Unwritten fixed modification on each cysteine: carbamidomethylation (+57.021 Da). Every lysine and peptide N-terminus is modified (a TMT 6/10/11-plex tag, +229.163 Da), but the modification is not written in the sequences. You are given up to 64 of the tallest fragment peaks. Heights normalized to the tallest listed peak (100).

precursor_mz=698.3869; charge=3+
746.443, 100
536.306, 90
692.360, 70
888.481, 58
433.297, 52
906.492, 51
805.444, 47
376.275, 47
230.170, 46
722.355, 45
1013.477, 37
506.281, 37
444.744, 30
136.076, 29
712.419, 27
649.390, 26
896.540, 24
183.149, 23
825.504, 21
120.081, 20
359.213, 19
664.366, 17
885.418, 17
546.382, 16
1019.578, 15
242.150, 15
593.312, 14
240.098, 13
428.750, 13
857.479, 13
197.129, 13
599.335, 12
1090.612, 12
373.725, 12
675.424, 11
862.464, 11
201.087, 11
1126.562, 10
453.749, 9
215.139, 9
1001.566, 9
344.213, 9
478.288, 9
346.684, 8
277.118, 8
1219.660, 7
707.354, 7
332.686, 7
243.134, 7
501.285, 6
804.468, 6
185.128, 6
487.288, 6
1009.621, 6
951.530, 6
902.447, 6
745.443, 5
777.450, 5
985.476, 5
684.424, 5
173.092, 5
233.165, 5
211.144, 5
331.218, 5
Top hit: EFWLTLAEQPICK - 99%
Mods: only the fixed ones
Formula: C92[13C]8H155N19[15N]2O25S
Calculated monoisotopic mass: 2092.1433 Da
Error: -2.1 ppm
Intensity explained: 61%
Fragment assignments: y4 (746.443), y2 (536.306), b3 (692.360), b5-H2O (888.481), b5 (906.492), b4 (805.444), y1 (376.275), intact tag (230.170), b2 (506.281), y3 (649.390), int(PI-CO) (183.149), F immonium (120.081), b1 (359.213), a3 (664.366), b6 (1019.578), y5-NH3 (857.479), int(LT-H2O) (197.129), b7 (1090.612), y4++ (373.725), int(AE) (201.087), int(LT) (215.139), b6-H2O (1001.566), a2 (478.288), b8 (1219.660), int(LA) (185.128), a4 (777.450), int(AE-CO) (173.092), int(PI) (211.144), a1 (331.218)

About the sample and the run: Derived from Homo sapiens. Sample conditions: material: lung tissue; clinical group: never-smoker lung adenocarcinoma without EGFR or ALK alteration; extract: tryptic peptides, high-pH reversed-phase fraction, global proteome; fraction: 14. Digestion enzyme: trypsin. Acquired on Q Exactive with HCD.